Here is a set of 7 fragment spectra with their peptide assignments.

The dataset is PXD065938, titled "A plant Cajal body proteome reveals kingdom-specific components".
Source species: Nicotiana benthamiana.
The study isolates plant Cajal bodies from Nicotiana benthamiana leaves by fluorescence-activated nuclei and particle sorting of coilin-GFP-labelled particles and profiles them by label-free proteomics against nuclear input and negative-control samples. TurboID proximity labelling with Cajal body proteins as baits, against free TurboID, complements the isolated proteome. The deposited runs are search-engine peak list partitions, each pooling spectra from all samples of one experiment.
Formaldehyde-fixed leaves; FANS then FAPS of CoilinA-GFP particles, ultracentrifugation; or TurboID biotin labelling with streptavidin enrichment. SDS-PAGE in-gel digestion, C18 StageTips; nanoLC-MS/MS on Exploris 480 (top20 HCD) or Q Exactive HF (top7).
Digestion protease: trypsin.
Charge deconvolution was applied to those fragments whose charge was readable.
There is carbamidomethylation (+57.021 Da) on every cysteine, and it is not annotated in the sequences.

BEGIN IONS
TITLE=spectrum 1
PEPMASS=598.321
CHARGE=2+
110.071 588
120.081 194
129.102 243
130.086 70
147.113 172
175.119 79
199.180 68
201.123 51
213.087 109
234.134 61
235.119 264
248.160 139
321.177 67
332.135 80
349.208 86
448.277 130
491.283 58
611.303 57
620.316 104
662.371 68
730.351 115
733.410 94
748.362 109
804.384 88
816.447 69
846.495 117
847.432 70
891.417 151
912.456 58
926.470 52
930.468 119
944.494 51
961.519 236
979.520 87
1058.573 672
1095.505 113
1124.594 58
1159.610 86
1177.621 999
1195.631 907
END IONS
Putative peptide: HPDLAVDVTTK [confident]
Formula: C52H86N14O18
Theoretical neutral mass: 1194.6245 Da
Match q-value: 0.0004
Precursor neutral mass: 1194.627 Da
Fragment annotation:
- 110.07: H immonium
- 129.10: y(1)-H2O+
- 130.09: y(1)-NH3+
- 147.11: y(1)+
- 201.12: int. VT
- 213.09: int. PD
- 235.12: b(2)+
- 248.16: y(2)+
- 332.14: b(3)-H2O+
- 349.21: y(3)+
- 448.28: y(4)+
- 611.30: int. PDLAVD
- 662.37: y(6)+
- 730.35: b(7)-H2O+
- 733.41: y(7)+
- 748.36: b(7)+
- 846.50: y(8)+
- 847.43: b(8)+
- 930.47: b(9)-H2O+
- 944.49: y(9)-NH3+
- 961.52: y(9)+
- 1058.57: y(10)+
- 1195.63: precursor+

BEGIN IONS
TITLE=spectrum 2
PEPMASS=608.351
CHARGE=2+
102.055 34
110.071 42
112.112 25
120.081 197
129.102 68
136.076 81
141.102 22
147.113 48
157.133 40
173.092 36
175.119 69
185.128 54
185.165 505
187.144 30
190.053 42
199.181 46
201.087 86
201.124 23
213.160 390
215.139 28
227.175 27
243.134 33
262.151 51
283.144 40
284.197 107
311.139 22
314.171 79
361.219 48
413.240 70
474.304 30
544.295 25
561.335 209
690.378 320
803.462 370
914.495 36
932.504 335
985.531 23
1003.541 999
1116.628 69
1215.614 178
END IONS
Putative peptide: VLAELESLVSR [confident]
Formula: C53H94N14O18
Theoretical neutral mass: 1214.6871 Da
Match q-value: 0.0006
Precursor neutral mass: 1214.687 Da
Fragment annotation:
- 102.06: E immonium
- 157.13: int. LA-CO
- 173.09: int. AE-CO
- 175.12: y(1)+
- 185.13: int. LA
- 185.17: a(2)+
- 201.09: int. AE
- 201.12: int. SL
- 213.16: b(2)+
- 215.14: int. EL-CO
- 243.13: int. EL
- 262.15: y(2)+
- 284.20: b(3)+
- 314.17: int. LAE
- 361.22: y(3)+
- 413.24: b(4)+
- 474.30: y(4)+
- 561.34: y(5)+
- 690.38: y(6)+
- 803.46: y(7)+
- 914.50: y(8)-H2O+
- 932.50: y(8)+
- 985.53: y(9)-H2O+
- 1003.54: y(9)+
- 1116.63: y(10)+

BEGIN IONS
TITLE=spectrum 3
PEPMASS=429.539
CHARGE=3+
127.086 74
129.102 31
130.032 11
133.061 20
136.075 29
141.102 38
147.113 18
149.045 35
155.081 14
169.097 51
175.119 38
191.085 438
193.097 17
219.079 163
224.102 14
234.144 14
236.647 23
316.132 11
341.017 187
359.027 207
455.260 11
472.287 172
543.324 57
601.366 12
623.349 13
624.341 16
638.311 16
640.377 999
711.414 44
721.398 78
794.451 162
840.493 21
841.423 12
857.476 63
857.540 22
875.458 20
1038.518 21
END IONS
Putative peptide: TM(ox)YSEELNKR [probable]
Formula: C53H87N15O20S
Theoretical neutral mass: 1285.5973 Da
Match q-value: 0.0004
Precursor neutral mass: 1285.595 Da
Fragment annotation:
- 136.08: Y immonium
- 175.12: y(1)+
- 875.46: y(7)+
- 1038.52: y(8)+

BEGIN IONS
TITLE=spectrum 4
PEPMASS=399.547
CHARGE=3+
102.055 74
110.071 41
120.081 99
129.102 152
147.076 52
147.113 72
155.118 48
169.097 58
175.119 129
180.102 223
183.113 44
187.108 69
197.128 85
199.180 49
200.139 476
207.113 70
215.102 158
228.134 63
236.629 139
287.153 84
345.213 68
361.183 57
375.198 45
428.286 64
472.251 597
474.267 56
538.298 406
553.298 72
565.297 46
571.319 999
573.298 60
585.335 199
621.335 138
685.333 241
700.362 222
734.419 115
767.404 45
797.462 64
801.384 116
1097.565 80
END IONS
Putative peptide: SSALAHGIDPTK [probable]
Formula: C51H85N15O18
Theoretical neutral mass: 1195.6197 Da
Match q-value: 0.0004
Precursor neutral mass: 1195.619 Da
Fragment annotation:
- 110.07: H immonium
- 129.10: y(1)-H2O+
- 147.08: a(2)+
- 147.11: y(1)+
- 345.21: y(3)+
- 375.20: y(7)-H2O++
- 767.40: y(7)+

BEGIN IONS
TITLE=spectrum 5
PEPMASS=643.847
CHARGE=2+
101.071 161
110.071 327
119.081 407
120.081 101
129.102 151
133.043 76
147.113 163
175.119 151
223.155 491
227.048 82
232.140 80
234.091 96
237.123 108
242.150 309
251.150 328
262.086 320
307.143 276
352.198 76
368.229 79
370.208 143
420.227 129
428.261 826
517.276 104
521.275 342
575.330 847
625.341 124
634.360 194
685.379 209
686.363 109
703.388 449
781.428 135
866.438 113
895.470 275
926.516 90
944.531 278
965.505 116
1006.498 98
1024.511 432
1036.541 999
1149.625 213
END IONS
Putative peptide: HIAVNEFTSIR [confident]
Formula: C57H91N17O17
Theoretical neutral mass: 1285.6779 Da
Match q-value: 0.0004
Precursor neutral mass: 1285.679 Da
Fragment annotation:
- 110.07: H immonium
- 120.08: F immonium
- 175.12: y(1)+
- 223.16: a(2)+
- 251.15: b(2)+
- 866.44: y(7)+
- 965.51: y(8)+
- 1036.54: y(9)+
- 1149.63: y(10)+

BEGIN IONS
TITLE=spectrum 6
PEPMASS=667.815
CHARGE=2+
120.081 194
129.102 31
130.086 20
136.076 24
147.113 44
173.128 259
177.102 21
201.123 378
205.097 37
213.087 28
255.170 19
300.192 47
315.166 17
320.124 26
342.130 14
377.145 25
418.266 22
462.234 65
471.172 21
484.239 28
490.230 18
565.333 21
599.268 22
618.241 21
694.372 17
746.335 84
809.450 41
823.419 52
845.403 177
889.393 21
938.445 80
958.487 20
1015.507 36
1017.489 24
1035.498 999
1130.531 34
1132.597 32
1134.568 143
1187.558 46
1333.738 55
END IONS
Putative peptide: FGDGIVFDSSYK [confident]
Formula: C62H87N13O20
Theoretical neutral mass: 1333.6190 Da
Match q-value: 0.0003
Precursor neutral mass: 1333.615 Da
Fragment annotation:
- 120.08: F immonium
- 129.10: y(1)-H2O+
- 130.09: y(1)-NH3+
- 136.08: Y immonium
- 147.11: y(1)+
- 177.10: a(2)+
- 205.10: b(2)+
- 320.12: b(3)+
- 377.15: b(4)+
- 462.23: a(5)+
- 484.24: y(4)+
- 490.23: b(5)+
- 599.27: y(5)+
- 746.34: y(6)+
- 845.40: y(7)+
- 958.49: y(8)+
- 1015.51: y(9)+
- 1130.53: y(10)+
- 1187.56: y(11)+

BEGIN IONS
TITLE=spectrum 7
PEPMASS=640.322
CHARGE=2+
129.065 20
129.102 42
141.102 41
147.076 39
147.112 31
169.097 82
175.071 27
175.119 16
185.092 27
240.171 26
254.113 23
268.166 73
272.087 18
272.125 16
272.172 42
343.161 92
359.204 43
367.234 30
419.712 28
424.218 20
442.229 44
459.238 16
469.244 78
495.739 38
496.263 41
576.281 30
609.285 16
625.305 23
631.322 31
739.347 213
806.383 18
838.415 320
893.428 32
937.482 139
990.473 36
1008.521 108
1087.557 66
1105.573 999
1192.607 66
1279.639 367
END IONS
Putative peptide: SSPAVVNEHSPR [confident]
Formula: C53H86N18O19
Theoretical neutral mass: 1278.6317 Da
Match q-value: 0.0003
Precursor neutral mass: 1278.629 Da
Fragment annotation:
- 141.10: int. PA-CO
- 147.08: a(2)+
- 169.10: int. PA
- 175.07: b(2)+
- 175.12: y(1)+
- 185.09: int. SP
- 254.11: b(3)-H2O+
- 268.17: int. PAV
- 272.13: b(3)+
- 272.17: y(2)+
- 343.16: b(4)+
- 359.20: y(3)+
- 367.23: int. PAVV
- 419.71: y(7)++
- 424.22: b(5)-H2O+
- 442.23: b(5)+
- 469.24: y(8)++
- 495.74: b(10)-H2O++
- 496.26: y(4)+
- 625.31: y(5)+
- 631.32: precursor-H2O++
- 739.35: y(6)+
- 838.42: y(7)+
- 937.48: y(8)+
- 990.47: b(10)-H2O+
- 1008.52: y(9)+
- 1087.56: y(10)-H2O+
- 1105.57: y(10)+
- 1192.61: y(11)+
- 1279.64: precursor+